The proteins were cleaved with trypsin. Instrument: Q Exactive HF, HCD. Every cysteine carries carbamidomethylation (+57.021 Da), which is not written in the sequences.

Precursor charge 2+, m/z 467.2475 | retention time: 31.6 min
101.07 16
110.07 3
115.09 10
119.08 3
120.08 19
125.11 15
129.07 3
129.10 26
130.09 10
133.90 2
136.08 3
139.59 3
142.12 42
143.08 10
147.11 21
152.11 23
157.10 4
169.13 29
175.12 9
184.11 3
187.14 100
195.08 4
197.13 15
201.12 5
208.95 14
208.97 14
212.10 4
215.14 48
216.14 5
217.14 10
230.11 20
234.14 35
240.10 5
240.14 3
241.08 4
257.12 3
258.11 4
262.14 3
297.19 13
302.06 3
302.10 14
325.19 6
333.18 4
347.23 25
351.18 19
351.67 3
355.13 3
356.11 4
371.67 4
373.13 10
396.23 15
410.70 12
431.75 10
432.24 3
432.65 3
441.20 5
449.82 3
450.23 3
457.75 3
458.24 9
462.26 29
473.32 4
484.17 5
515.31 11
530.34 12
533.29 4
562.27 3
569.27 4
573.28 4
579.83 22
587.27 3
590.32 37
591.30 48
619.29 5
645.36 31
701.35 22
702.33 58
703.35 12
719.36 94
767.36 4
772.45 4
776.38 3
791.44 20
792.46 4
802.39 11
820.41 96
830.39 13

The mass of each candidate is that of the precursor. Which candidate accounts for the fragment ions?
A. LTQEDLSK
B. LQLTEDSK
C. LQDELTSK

Selected: A, LTQEDLSK.

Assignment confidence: 0.99
Peak identities: {"y1": 147.11, "y2": 234.14, "y3": 347.23, "y4": 462.26, "y5": 591.30, "y6": 719.36, "y7": 820.41, "y7++": 410.70, "b2": 215.14, "b5": 587.27, "y1-H2O": 129.10, "y1-NH3": 130.09, "y2-H2O": 216.14, "y6-H2O": 701.35, "y6-NH3": 702.33, "y6-H2O++": 351.18, "y6-NH3++": 351.67, "y7-H2O": 802.39, "b2-H2O": 197.13, "b3-H2O": 325.19, "a2": 187.14, "precursor-H2O++": 458.24, "internal LS": 201.12, "internal TQ-H2O": 212.10, "internal TQ": 230.11, "internal QE-H2O": 240.10, "internal QE": 258.11, "internal QED-H2O": 355.13, "internal QED": 373.13, "Q immonium": 101.07}